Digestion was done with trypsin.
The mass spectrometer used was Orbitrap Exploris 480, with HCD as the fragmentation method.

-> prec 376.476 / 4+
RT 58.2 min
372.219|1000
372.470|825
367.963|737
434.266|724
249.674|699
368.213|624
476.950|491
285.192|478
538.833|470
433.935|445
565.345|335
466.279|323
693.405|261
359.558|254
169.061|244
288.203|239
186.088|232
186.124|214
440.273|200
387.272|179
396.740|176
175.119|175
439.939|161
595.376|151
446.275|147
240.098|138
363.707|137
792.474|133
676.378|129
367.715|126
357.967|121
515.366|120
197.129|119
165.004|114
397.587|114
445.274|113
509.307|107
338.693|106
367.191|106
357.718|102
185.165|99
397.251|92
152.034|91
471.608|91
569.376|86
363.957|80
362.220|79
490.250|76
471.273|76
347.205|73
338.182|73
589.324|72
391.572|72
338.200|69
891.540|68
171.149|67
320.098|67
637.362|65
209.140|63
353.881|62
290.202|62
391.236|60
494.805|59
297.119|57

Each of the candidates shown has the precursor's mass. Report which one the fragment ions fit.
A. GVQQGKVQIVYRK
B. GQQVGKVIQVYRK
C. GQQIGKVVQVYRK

C

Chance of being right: 0.99
Matched peaks: 466.28 y(3); 565.35 y(4); 693.41 y(5); 347.21 y(5)++; 792.47 y(6); 396.74 y(6)++; 891.54 y(7); 446.28 y(7)++; 538.83 y(9)++; 359.56 y(9)+++; 595.38 y(10)++; 397.25 y(10)+++; 439.94 y(11)+++; 362.22 y(12)++++; 186.09 b(2); 676.38 y(5)-NH3; 338.69 y(5)-NH3++; 169.06 b(2)-NH3; 297.12 b(3)-NH3; 372.22 precursor-NH3++++; 285.19 internal GKV; 372.47 precursor-NH3++++ 13C; 397.59 y(10)+++ 13C; 440.27 y(11)+++ 13C